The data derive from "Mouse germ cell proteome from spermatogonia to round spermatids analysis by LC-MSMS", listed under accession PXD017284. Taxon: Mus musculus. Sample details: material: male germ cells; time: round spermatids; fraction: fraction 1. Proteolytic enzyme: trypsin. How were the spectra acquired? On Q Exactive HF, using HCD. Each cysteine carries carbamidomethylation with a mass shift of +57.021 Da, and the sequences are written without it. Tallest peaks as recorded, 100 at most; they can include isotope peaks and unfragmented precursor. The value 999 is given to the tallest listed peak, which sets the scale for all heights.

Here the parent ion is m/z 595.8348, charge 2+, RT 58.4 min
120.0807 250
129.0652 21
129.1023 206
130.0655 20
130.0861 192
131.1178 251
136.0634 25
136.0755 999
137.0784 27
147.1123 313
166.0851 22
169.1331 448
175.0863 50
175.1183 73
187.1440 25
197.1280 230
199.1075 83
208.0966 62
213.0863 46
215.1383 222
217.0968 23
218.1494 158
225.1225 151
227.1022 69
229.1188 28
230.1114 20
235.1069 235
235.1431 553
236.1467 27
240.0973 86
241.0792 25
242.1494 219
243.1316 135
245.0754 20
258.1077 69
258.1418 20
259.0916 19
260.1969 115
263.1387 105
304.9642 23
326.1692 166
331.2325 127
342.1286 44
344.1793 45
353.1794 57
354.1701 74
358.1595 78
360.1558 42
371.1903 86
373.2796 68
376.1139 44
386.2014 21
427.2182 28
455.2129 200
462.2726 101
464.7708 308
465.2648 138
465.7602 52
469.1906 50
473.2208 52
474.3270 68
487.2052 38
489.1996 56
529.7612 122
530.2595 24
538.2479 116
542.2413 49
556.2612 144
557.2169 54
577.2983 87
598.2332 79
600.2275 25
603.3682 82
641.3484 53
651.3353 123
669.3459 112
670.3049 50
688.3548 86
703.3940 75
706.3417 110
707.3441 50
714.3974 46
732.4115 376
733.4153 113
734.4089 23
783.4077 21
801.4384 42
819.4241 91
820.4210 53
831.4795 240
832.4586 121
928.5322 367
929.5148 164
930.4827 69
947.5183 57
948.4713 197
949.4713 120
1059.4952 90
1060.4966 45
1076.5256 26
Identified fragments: y1-H2O 129.1023; y1-NH3 130.0861; Y immonium 136.0755; Y immonium 13C 137.0784; y1 147.1123; a2 235.1431; a2 13C 236.1467; y2 260.1969; b2 263.1387; int(PVE) 326.1692; int(ETL) 344.1793; int(VEE) 358.1595; y3 373.2796; int(PVEE) 455.2129; y8^2 464.7708; int(EETL) 473.2208; y4 474.3270; int(PVEET) 556.2612; y5 603.3682; int(PVEETL) 669.3459; y6-H2O 714.3974; y6 732.4115; y6 13C 733.4153; y7 831.4795; y8 928.5322
Possible identities:
  VYPVEETLLK (confidence 0.99)
Mass error: -3.7 ppm
Protein match: La ribonucleoprotein 1B (Larp1b, F6U5V1)
Residues: 413-422
Protein's organism: Mus musculus
Neutral mass: 1189.655 Da
Residues whose order the peaks leave open: V1-Y2